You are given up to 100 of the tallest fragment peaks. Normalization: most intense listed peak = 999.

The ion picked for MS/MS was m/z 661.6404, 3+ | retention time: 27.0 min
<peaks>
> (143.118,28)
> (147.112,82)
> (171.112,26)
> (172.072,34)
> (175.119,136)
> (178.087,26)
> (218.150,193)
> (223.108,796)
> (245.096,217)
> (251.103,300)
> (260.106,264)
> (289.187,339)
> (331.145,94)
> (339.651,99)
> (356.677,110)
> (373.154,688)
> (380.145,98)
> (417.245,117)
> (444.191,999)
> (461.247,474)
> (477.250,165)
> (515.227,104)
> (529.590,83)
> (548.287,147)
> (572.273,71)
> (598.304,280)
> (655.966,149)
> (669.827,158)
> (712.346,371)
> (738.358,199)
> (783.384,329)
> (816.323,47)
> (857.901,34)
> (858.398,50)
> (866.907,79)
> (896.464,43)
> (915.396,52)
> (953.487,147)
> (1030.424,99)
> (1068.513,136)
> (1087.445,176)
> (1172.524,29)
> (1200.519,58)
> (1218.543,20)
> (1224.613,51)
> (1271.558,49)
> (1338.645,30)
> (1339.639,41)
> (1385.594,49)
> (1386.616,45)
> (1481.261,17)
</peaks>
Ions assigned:
- a2, 223.108
- y4, 461.247
- y6, 712.346
- y7, 783.384
- b2, 251.103
- y5, 598.304
- y14²⁺, 738.358
- b10, 1087.445
- y9²⁺, 477.250
- y13²⁺, 669.827
- parent-NH3³⁺, 655.966
- y9, 953.487
- y1, 175.119
- y10, 1068.513
- y6²⁺, 356.677
- b9, 1030.424
- b3, 380.145
- y16²⁺, 866.907
- b11, 1200.519
- b8, 915.396
- y12, 1224.613
- y16-NH3²⁺, 858.398
- b13, 1385.594
- b12, 1271.558
- b7, 816.323
- y8, 896.464
- y13 M+1, 1339.639
- y16-H2O²⁺, 857.901
- internal-NG, 172.072
- y13, 1338.645
- a11, 1172.524
- internal-GL-CO, 143.118
- internal-GL, 171.112
Matches:
- SYEQHNGVDGLANHGQTR: 0.99
Elemental formula: C81H123N29O30
Theoretical neutral mass: 1981.8991 Da
Precursor mass error: +0.2 ppm
Explained intensity: 57%
Bonds covered: 14 of 17
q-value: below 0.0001
Measured neutral mass: 1981.899 Da
Order not fixed by the main ion series: S1-Y2, G15-T17

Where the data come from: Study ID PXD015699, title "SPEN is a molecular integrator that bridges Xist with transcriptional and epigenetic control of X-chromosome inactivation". The sample material stems from Mus musculus. Conditions of this sample: material: nuclear extract; extract: GFP-trap immunoprecipitate. The digest was prepared with trypsin. For these measurements the instrument was Q Exactive HF-X and fragmentation was done by HCD.